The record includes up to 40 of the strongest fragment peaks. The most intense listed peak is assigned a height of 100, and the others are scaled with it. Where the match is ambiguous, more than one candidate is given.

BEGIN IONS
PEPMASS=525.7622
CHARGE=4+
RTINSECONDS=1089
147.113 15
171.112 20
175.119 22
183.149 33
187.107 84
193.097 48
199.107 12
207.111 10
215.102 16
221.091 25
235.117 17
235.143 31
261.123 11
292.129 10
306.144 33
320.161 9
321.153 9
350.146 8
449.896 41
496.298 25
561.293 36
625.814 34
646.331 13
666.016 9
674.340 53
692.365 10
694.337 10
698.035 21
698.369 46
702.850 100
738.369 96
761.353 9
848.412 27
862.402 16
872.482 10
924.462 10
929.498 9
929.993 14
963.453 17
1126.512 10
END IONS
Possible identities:
1) AAYVGYAGPEAPREGDLAHR (90%)
Formula: C92H138N28O29
Bond coverage: 9 of 19
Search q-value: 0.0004
Precursor neutral mass: 2099.020 Da
Fragment annotation: 175.119 is y1 | 193.097 is GY-CO internal | 221.091 is GY internal | 292.129 is GYA internal | 306.144 is b3 | 320.161 is YVG internal | 449.896 is y12^3+ | 496.298 is y4 | 561.293 is y10^2+ | 625.814 is y11^2+ | 674.340 is y12^2+ | 694.337 is y13-NH3^2+ | 702.850 is y13^2+ | 738.369 is y14^2+ | 848.412 is y16^2+ | 963.453 is b19^2+

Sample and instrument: The sample was obtained from Caulobacter vibrioides NA1000. The study examines three hipBA toxin-antitoxin modules in Caulobacter crescentus and their role in antibiotic persistence and phosphorylation of aminoacyl-tRNA synthetases. These runs are an initial phosphoproteome of unstressed wild-type NA1000 in exponential growth, analysed as strong cation exchange fractions enriched for phosphopeptides. Conditions of this sample: strain: NA1000; material: cells; genotype: wild type; time: exponential phase; medium: PYE; extract: SCX fraction, IMAC phosphopeptide enrichment. Proteolytic enzyme: trypsin. Mass spectrometer Q Exactive, fragmentation HCD.